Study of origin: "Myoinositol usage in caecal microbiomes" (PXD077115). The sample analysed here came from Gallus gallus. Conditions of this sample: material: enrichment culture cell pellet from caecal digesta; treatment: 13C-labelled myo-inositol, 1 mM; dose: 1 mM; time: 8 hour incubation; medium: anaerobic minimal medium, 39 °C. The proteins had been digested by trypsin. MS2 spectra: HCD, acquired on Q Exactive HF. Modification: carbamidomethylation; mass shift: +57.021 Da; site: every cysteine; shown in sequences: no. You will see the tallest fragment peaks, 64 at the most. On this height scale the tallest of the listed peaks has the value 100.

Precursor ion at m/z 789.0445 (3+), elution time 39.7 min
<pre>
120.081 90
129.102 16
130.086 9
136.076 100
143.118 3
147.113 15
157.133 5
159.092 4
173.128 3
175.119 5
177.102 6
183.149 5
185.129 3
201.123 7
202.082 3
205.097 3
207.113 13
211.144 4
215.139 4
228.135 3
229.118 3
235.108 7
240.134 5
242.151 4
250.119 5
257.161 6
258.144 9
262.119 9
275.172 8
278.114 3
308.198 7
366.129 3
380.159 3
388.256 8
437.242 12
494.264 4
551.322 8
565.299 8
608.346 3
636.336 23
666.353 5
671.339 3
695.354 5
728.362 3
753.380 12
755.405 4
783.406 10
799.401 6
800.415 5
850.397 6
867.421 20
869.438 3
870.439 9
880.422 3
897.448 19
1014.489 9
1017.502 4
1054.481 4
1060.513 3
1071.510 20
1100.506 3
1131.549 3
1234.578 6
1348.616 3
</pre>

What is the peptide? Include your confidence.
YAPPLEGAAFNYGFNSDYLQK
Posterior probability: 0.99

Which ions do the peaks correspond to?
y(1) = 147.113, y(2) = 275.172, y(3) = 388.256, y(4) = 551.322, y(6) = 753.380, y(7) = 867.421, y(8) = 1014.489, y(9) = 1071.510, y(10) = 1234.578, y(11) = 1348.616, b(2) = 235.108, b(6) = 671.339, b(7) = 728.362, b(8) = 799.401, b(9) = 870.439, b(10) = 1017.502, b(11) = 1131.549, y(1)-H2O = 129.102, y(1)-NH3 = 130.086, y(2)-H2O = 257.161, y(2)-NH3 = 258.144, y(7)-NH3 = 850.397, y(9)-NH3 = 1054.481, a(2) = 207.113, int GF-CO = 177.102, int PL-CO = 183.149, int NS = 202.082, int GF = 205.097, int PL = 211.144, int LQ = 242.151, int NY-CO = 250.119, int FN = 262.119, int NY = 278.114, int PPL = 308.198, int SDY = 366.129, int PPLE = 437.242, int PPLEG = 494.264, int PPLEGA = 565.299, imm F = 120.081, imm Y = 136.076

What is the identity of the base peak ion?
The ion imm Y gives the peak at m/z 136.076; it corresponds to the immonium ion of tyrosine.